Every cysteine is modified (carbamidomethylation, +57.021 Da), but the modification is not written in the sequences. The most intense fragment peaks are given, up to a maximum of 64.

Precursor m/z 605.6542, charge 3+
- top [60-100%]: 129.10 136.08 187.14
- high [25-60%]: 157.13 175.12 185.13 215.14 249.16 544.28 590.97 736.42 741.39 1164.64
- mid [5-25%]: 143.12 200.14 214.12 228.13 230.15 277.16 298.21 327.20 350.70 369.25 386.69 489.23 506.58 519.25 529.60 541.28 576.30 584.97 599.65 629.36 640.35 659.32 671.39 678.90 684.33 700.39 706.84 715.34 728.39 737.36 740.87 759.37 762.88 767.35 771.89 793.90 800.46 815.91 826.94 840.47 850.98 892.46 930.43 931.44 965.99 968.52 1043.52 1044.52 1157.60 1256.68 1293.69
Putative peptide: AIIAIHDTTLGPALGGTR plus a calcium ion in place of two protons (+37.947 Da), site not determined
P(correct): 40%
Observed mass: 1813.941 Da
Identified fragments: 157.13 a2 | 175.12 y1 | 544.28 b10(2+) | 185.13 b2 | 599.65 precursor-H2O(3+) | 815.91 y16(2+) | 298.21 b3 | 759.37 y15(2+) | 715.34 y14-NH3(2+) | 369.25 b4 | 506.58 y15(3+) | 386.69 b7(2+) | 671.39 y7

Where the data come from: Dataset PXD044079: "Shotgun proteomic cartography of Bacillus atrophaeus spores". The sample originates from Bacillus atrophaeus ATCC 9372. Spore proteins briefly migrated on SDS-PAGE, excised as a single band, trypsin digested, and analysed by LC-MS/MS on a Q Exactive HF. Conditions of this sample: strain: ATCC 9372; material: spores; extract: SDS-PAGE single band, trypsin digest. Digestion protease: trypsin. Recorded on Q Exactive HF.